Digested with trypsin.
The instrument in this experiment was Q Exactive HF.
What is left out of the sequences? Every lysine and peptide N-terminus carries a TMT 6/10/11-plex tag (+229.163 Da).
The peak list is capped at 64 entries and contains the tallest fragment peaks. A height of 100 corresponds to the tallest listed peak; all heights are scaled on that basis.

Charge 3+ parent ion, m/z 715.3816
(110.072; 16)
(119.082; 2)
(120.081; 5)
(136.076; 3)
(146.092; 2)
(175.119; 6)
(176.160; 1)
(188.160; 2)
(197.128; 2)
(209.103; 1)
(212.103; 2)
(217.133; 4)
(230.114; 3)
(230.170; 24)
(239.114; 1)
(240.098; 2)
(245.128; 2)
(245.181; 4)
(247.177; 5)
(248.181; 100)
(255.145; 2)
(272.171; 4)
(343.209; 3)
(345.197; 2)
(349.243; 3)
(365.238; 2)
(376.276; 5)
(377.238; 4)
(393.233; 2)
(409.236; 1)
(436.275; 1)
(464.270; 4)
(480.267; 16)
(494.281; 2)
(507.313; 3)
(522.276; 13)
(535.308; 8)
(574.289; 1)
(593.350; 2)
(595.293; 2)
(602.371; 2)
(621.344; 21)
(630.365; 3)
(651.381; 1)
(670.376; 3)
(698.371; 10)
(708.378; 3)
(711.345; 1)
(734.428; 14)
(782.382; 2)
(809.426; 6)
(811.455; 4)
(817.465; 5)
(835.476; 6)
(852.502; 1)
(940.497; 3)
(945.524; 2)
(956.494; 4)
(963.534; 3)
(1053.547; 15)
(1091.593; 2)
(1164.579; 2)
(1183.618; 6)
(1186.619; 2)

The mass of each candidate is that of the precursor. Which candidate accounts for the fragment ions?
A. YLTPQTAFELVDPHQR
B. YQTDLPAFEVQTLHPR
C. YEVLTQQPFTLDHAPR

C, peptide YEVLTQQPFTLDHAPR. Ion types: b and y; matched: 2 for A, 4 for B and 16 for C.

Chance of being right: 99%
Marked peaks: 110.072 Imm-H; 120.081 Imm-F; 136.076 Imm-Y; 175.119 y1; 209.103 internal HA; 212.103 internal TQ-H2O; 217.133 internal PF-CO; 230.114 internal TQ; 230.170 intact tag; 245.128 internal PF; 255.145 y2-NH3; 272.171 y2; 343.209 y3; 365.238 a1; 393.233 b1; 480.267 y4; 494.281 a2; 522.276 b2; 574.289 internal PFTLD; 593.350 a3; 595.293 y5; 621.344 b3; 708.378 y6; 711.345 internal PFTLDH; 734.428 b4; 809.426 y7; 817.465 b5-H2O; 835.476 b5; 945.524 b6-H2O; 956.494 y8; 963.534 b6; 1053.547 y9; 1091.593 b7; 1164.579 y10-NH3